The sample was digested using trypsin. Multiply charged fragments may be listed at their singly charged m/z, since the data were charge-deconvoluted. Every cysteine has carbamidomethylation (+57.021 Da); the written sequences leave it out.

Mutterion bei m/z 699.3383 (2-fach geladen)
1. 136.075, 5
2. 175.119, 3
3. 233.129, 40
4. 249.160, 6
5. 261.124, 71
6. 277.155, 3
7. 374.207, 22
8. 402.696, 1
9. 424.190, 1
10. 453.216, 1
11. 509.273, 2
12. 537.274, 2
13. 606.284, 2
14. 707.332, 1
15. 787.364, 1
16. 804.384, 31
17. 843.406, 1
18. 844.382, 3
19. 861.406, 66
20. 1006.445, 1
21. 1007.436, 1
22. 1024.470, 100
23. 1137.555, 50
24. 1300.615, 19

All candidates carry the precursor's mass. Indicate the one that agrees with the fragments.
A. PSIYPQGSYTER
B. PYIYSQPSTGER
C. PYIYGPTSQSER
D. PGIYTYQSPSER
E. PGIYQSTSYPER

Candidate C. b and y ions matched to peaks: 2 for A, 8 for B, 12 for C, 2 for D and 2 for E.

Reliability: 99%
What each peak is: 136.075 immonium Y, 175.119 y1, 233.129 a2, 249.160 internal YI-CO, 261.124 b2, 277.155 internal YI, 374.207 b3, 402.696 y7++, 509.273 a4, 537.274 b4, 606.284 y5, 707.332 y6, 787.364 y7-NH3, 804.384 y7, 844.382 y8-NH3, 861.406 y8, 1007.436 y9-NH3, 1024.470 y9, 1137.555 y10, 1300.615 y11